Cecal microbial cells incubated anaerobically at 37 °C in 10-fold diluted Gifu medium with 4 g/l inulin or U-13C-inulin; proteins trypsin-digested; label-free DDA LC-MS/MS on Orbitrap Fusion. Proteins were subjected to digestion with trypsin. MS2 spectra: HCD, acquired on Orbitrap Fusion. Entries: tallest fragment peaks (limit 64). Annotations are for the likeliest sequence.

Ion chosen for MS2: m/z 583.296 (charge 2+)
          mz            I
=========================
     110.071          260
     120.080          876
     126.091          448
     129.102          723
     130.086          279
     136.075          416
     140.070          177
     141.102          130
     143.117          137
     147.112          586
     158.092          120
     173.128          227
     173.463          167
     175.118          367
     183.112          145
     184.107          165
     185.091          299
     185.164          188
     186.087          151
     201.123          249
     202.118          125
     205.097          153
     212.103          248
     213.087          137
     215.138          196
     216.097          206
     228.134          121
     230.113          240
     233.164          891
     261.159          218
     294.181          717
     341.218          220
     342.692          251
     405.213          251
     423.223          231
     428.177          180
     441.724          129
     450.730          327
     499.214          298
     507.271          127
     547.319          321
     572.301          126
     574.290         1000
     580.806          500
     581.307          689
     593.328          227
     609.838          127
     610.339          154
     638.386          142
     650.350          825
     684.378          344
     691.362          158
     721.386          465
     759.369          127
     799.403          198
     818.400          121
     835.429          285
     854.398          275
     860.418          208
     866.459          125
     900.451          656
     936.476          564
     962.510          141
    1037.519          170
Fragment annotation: y1 147.11; y2 294.18; y3 423.22; y5 593.33; y6 650.35; y7 721.39; y8 835.43; y9 936.48; y10 1037.52; b2 230.11; y1-H2O 129.10; y1-NH3 130.09; y3-H2O 405.21; y8-NH3 818.40; b2-H2O 212.10; b2-NH3 213.09; b4-NH3 428.18; b5-NH3 499.21; b9-H2O 854.40; a2 202.12; precursor-H2O++ 574.29; internal NA-CO 158.09; internal NA 186.09; internal TN 216.10; internal GGI 228.13; imm(F) 120.08
Proposed peptide: QTTNAGGIEFK
Conf.: 0.99
Mods: none; Formula: C50H80N14O18; Monoisotopic mass: 1164.5775 Da; Backbone bonds with an ion: 9 of 10; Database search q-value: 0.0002; Measured neutral mass: 1164.577 Da; Residues whose order the peaks leave open: G7-I8